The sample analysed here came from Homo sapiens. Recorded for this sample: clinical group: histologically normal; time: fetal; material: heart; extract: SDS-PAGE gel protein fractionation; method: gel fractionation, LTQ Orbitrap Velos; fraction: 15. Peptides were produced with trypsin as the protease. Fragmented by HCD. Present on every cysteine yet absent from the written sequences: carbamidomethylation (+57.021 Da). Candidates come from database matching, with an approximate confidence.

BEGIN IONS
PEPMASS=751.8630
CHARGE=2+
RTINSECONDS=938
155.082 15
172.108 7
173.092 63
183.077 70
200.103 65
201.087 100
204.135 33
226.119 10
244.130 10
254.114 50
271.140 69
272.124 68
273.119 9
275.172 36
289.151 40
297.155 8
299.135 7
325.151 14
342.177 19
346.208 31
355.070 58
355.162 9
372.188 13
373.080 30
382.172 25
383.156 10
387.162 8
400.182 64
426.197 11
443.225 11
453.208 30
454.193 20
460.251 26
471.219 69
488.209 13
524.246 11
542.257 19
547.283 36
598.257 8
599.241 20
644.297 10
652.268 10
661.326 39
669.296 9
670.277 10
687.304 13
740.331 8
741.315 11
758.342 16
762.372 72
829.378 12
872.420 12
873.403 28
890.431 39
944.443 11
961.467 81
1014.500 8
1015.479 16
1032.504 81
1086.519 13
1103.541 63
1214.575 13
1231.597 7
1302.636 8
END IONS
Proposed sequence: [Acetyl]-SAAQAAAQTNSNAAGK
ID confidence: 0.99
Formula: C59H99N21O25; Intensity explained: 82%; From protein: SERPINE1 mRNA-binding protein 1 (SERBP1, Q8NC51); Position in protein: 53-68; Precursor neutral mass: 1501.711 Da
Marked peaks: y2 204.14, y3 275.17, y4 346.21, y5 460.25, y6 547.28, y7 661.33, y8 762.37, y9 890.43, y10 961.47, y11 1032.50, y12 1103.54, y13 1231.60, y14 1302.64, b2 201.09, b3 272.12, b4 400.18, b5 471.22, b6 542.26, y5-NH3 443.23, y7-NH3 644.30, y9-H2O 872.42, y9-NH3 873.40, y10-NH3 944.44, y11-H2O 1014.50, y11-NH3 1015.48, y12-NH3 1086.52, y13-NH3 1214.58, b2-H2O 183.08, b3-H2O 254.11, b4-H2O 382.17, b4-NH3 383.16, b5-H2O 453.21, b5-NH3 454.19, b6-H2O 524.25, a2 173.09, a3 244.13, a4 372.19, internal AQ-CO 172.11, internal AQ 200.10, internal AAQ 271.14, internal SNA 273.12, internal AAQA 342.18, internal NSNA 387.16